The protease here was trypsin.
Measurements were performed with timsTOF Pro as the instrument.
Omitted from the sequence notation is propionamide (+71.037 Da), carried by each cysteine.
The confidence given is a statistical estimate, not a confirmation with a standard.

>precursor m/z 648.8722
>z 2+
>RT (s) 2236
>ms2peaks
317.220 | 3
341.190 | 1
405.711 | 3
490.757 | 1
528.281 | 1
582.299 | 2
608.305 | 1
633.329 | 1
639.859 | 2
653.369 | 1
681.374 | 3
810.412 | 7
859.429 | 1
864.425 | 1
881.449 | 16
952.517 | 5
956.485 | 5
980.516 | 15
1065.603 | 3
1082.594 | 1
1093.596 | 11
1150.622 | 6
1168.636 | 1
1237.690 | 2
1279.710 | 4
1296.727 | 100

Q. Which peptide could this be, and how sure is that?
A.
1) RPEQAVEAVLGK (99%)

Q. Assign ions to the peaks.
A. 317.220 = y3+ | 582.299 = b5+ | 681.374 = b6+ | 341.190 = b6++ | 810.412 = b7+ | 405.711 = b7++ | 881.449 = b8+ | 980.516 = b9+ | 490.757 = b9++ | 1093.596 = b10+ | 1150.622 = b11+ | 864.425 = b8-NH3+ | 952.517 = a9+ | 1065.603 = a10+ | 639.859 = prec-H2O++ | 1296.727 = prec+

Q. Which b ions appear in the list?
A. b5, b6, b7, b8, b9, b10 and b11.

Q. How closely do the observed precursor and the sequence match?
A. Theory gives m/z 648.8672; the error is then +7.8 ppm.